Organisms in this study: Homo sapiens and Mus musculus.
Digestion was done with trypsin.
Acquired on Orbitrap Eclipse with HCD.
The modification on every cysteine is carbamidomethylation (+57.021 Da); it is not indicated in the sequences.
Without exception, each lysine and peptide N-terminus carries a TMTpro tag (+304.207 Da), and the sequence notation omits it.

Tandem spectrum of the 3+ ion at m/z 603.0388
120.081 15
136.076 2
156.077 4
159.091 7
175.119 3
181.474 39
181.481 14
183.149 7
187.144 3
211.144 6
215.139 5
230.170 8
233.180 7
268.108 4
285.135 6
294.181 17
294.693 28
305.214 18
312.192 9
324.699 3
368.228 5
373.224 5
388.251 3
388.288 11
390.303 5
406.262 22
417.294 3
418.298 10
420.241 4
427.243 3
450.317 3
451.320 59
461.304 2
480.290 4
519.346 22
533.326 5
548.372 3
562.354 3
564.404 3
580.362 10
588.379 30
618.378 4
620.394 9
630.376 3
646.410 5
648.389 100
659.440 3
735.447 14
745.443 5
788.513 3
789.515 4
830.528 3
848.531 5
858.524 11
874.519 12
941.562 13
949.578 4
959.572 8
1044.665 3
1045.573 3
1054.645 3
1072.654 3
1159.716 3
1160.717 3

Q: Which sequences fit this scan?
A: TIEPLTLFHK
How sure: 99%
Runners-up: none close

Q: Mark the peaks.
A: 451.320 y1 +K; 588.379 y2 +H; 294.693 y2++; 735.447 y3 +F; 368.228 y3++; 848.531 y4 +L; 949.578 y5 +T; 1159.716 y7 +PL; 580.362 y7++; 406.262 b1 +T; 519.346 b2 +I; 648.389 b3 +E; 745.443 b4 +P; 858.524 b5 +L; 959.572 b6 +T; 1072.654 b7 +L; 630.376 b3-H2O; 941.562 b6-H2O; 1054.645 b7-H2O; 620.394 a3; 830.528 a5; 1044.665 a7; 183.149 internal PL-CO; 187.144 internal LT-CO; 211.144 internal PL; 215.139 internal LT; 285.135 internal FH; 294.181 internal PLT-H2O; 312.192 internal PLT; 120.081 imm. F; 305.214 intact tag; 1160.717 y7 isotope